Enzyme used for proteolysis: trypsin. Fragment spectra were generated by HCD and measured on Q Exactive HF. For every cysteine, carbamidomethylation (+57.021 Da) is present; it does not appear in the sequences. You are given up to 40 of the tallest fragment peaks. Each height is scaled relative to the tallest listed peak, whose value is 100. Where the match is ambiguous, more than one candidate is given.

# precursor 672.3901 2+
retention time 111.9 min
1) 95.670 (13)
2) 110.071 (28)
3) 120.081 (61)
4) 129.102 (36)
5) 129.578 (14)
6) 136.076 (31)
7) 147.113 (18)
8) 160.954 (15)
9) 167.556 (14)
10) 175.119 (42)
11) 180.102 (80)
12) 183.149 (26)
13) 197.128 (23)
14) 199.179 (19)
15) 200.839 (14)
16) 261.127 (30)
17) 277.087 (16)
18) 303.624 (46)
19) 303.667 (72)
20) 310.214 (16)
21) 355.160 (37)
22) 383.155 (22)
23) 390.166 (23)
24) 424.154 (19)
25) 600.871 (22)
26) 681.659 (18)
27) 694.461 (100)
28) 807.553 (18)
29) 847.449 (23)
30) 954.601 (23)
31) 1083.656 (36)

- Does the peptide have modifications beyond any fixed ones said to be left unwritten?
  Yes - oxidation on M2.

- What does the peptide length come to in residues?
  The peptide is 11 residues long.

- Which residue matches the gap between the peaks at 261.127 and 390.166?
  The residue mass of glutamate (E) is 129.043, which matches the gap of 129.039.

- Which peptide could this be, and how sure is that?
  - IM(ox)EFLPVLLPR (99%)

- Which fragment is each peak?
  120.081 = imm(F) | 175.119 = y1 | 197.128 = b2-CH4SO | 261.127 = b2 | 310.214 = int. LPV | 390.166 = b3 | 424.154 = int. M(ox)EF | 694.461 = y6 | 1083.656 = y9

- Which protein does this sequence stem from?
  DNA helicase B (HELB, Q8NG08, Homo sapiens), residues 217 to 227.

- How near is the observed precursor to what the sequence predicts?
  Theoretical m/z = 672.3914, thus error = -2.0 ppm.

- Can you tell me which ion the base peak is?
  m/z 694.461 is assigned as y6, that is, the last 6 residues (PVLLPR), charge 1+.

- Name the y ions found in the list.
  y1, y6 and y9.